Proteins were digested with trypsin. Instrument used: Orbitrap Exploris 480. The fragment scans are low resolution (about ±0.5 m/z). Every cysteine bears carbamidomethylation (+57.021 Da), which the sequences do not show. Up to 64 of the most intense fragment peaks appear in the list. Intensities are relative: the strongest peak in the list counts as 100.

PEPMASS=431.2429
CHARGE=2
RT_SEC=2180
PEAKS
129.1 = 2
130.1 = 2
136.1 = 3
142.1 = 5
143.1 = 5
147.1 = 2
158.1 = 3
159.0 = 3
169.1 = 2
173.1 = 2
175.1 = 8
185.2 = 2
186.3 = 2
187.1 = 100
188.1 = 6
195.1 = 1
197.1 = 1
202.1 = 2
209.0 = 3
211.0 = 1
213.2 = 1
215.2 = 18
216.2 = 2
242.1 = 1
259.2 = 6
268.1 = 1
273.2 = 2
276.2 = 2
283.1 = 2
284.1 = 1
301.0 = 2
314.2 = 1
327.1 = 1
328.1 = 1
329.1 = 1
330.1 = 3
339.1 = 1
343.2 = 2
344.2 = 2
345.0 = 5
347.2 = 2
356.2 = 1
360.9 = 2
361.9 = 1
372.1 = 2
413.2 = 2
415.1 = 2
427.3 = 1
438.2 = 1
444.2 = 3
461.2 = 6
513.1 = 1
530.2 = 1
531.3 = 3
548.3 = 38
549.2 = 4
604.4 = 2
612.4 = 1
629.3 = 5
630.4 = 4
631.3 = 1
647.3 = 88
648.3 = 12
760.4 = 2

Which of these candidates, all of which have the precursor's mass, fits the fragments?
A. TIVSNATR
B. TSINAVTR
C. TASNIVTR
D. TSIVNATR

Option A.

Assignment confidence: 99%
Peak identities: 158.1 -> y1-NH3, 175.1 -> y1, 187.1 -> a2, 215.2 -> b2, 259.2 -> y2-NH3, 330.1 -> y3-NH3, 347.2 -> y3, 444.2 -> y4-NH3, 461.2 -> y4, 531.3 -> y5-NH3, 548.3 -> y5, 549.2 -> y5 13C, 629.3 -> y6-H2O, 647.3 -> y6, 648.3 -> y6 13C, 760.4 -> y7